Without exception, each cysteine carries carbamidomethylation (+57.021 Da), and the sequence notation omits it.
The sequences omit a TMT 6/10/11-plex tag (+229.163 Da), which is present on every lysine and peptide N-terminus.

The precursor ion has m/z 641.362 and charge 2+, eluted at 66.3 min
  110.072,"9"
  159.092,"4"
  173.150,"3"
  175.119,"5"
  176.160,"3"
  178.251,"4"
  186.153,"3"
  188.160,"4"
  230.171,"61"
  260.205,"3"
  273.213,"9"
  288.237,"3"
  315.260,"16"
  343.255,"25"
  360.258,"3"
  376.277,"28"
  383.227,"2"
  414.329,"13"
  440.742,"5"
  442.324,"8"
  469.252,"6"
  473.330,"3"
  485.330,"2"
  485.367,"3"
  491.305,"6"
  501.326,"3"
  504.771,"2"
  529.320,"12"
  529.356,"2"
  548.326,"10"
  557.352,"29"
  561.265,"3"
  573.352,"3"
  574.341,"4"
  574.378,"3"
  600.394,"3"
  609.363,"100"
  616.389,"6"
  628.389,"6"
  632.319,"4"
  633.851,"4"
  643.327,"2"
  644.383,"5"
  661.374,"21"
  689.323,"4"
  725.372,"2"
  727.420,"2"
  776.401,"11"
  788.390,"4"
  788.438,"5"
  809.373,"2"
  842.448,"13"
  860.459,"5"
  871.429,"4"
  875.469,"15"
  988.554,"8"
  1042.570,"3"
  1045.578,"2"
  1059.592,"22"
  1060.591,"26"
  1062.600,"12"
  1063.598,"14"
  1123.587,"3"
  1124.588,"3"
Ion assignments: 609.36 parent-CH4SO^2+, 230.17 whole tag, 557.35 b3, 376.28 y1, 343.26 b1, 661.37 y4-CH4SO, 315.26 a1, 875.47 y6-CH4SO, 842.45 b6-CH4SO, 414.33 a2, 776.40 y5-CH4SO, 442.32 b2, 491.31 y2, 616.39 a4, 644.38 b4, 574.34 y3-CH4SO, 725.37 y4, 727.42 b5-CH4SO, 529.36 a3
Suggested sequence: LVDSM[Oxidation]DK
Est. probability: 99%
PTMs: oxidation on M5; Elemental formula: C49[13C]8H98N10[15N]2O18S; Monoisotopic mass: 1280.7052 Da; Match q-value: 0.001; Taxon: Desulfitobacterium hafniense; Neutral mass: 1280.709 Da; Residues whose order the peaks leave open: none

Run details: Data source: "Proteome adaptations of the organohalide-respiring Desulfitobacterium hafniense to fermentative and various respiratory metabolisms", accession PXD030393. Sample organism: Desulfitobacterium hafniense DCB-2. Conditions of this sample: strain: DCB-2; material: cells; extract: OFF-Gel peptide fraction; fraction: 01. The sample was digested using trypsin. For these measurements the instrument was Orbitrap Fusion Lumos and fragmentation was done by HCD.